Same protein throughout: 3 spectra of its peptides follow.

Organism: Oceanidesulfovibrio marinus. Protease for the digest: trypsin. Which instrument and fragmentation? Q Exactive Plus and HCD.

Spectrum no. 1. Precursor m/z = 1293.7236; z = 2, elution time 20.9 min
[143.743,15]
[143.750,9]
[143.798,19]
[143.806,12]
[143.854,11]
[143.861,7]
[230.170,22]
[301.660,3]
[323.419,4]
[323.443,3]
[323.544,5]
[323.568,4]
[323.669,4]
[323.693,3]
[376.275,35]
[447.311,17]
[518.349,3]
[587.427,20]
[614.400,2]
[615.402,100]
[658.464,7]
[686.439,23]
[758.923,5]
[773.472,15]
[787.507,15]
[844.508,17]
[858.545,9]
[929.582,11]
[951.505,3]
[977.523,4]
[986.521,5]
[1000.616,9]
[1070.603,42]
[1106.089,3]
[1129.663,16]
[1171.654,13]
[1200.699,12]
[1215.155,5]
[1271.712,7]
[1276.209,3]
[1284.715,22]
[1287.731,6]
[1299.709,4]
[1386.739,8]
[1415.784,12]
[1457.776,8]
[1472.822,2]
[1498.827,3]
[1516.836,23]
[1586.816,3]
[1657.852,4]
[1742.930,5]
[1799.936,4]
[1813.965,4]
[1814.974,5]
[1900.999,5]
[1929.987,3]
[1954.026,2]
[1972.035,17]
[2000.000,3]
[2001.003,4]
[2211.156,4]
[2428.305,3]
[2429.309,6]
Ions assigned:
y1	376.275
y2	447.311
y3	518.349
y4	615.402
y5	686.439
y6	773.472
y7	844.508
y9	1070.603
y10	1171.654
y11	1299.709
y12	1386.739
y13	1457.776
y14	1586.816
y15	1657.852
y17	1799.936
y19	2000.000
b1	587.427
b2	658.464
b3	787.507
b4	858.545
b5	929.582
b6	1000.616
b7	1129.663
b8	1200.699
b9	1287.731
b10	1415.784
b11	1516.836
b11 2+	758.923
b13	1742.930
b14	1813.965
b15	1900.999
b16	1972.035
b16 2+	986.521
b19	2211.156
b19 2+	1106.089
b11-H2O	1498.827
b16-H2O	1954.026
b16-H2O 2+	977.523
precursor-H2O 2+	1284.715
cleaved tag	230.170
b14 13C	1814.974
y19 13C	2001.003
Potential peptides:
* (+229.16)-K(+229.16)AEAAAEASQTPEASAPAAK(+229.16) (confidence 0.99)

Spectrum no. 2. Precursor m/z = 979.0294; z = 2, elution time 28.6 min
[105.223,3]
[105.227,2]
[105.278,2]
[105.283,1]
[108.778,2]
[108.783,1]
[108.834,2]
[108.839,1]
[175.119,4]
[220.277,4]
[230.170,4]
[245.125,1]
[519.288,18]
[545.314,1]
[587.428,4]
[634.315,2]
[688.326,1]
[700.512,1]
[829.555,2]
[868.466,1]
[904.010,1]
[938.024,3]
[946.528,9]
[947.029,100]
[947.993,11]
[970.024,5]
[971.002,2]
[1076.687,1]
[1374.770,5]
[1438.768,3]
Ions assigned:
y1	175.119
y5	519.288
y6	634.315
b1	587.428
b2	700.512
b3	829.555
b8	1438.768
y2-NH3	245.125
b8-CH4SO	1374.770
precursor-CH4SO 2+	947.029
precursor-H2O 2+	970.024
cleaved tag	230.170
Potential peptides:
* (+229.16)-K(+229.16)IEAM(+15.99)FEDGSISR (confidence 0.99)

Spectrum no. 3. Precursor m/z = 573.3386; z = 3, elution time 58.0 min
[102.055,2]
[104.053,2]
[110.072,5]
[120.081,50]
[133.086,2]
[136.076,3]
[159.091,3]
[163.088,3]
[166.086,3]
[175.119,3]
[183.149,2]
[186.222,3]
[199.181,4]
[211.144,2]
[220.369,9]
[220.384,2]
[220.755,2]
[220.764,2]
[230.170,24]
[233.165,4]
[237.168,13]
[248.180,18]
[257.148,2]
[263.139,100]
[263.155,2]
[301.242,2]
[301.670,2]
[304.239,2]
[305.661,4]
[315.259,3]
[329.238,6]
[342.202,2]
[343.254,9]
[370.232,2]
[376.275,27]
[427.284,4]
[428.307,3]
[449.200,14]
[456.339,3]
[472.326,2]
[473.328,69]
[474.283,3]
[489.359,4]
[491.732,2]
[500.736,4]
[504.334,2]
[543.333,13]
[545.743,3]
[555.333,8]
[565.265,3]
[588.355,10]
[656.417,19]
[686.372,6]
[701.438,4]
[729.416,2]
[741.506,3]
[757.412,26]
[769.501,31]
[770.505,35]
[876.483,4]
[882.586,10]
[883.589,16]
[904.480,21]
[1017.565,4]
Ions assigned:
y1	376.275
y2	473.328
y2 2+	237.168
y3	588.355
y4	701.438
b1	343.254
b3	555.333
b4	686.372
b5	757.412
b6	904.480
b7	1017.565
a1	315.259
a5	729.416
a6	876.483
internal IID	342.202
immonium M	104.053
immonium F	120.081
cleaved tag	230.170
Potential peptides:
* (+229.16)-LPDMAFIIDPK(+229.16) (confidence 0.99)

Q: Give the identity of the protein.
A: Small ribosomal subunit protein uS2 (rpsB, A0A6P1ZKW0).

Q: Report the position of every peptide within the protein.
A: KIEAMFEDGSISR (116-128), LPDMAFIIDPK (157-167), KAEAAAEASQTPEASAPAAK (285-304).

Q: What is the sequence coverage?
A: 44 of the 313 residues, or 14%.